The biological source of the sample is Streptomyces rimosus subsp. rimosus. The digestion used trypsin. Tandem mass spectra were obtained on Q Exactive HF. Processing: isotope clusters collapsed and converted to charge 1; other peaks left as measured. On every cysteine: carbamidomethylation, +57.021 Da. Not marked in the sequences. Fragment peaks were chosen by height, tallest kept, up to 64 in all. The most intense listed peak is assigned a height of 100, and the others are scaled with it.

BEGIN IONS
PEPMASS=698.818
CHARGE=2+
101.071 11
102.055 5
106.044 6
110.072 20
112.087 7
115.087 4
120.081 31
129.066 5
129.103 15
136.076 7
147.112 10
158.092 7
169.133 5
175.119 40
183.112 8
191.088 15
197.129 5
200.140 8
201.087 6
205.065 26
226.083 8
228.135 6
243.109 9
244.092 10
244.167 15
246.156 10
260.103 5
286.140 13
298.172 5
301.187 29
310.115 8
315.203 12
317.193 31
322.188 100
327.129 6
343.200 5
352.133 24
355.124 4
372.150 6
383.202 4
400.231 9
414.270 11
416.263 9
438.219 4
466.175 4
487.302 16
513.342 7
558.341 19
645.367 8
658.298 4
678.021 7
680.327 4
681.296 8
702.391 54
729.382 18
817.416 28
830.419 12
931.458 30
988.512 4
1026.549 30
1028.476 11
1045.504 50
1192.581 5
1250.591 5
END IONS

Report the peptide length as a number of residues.
Residues: 14.

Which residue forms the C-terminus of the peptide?
R, arginine.

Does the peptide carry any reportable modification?
Yes, it carries oxidation on M1.

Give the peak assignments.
[(175.119, "y1"), (246.156, "y2"), (317.193, "y3"), (416.263, "y4"), (487.302, "y5"), (558.341, "y6"), (645.367, "y7"), (702.391, "y8"), (817.416, "y9"), (931.458, "y10"), (1045.504, "y11"), (1192.581, "y12"), (205.065, "b2"), (352.133, "b3"), (466.175, "b4"), (158.092, "y1-NH3"), (1028.476, "y11-NH3"), (112.087, "imm. R-NH3"), (120.081, "imm. F")]

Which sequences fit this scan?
{"M[Oxidation]GFNNDGSAAVAAR": "99%"}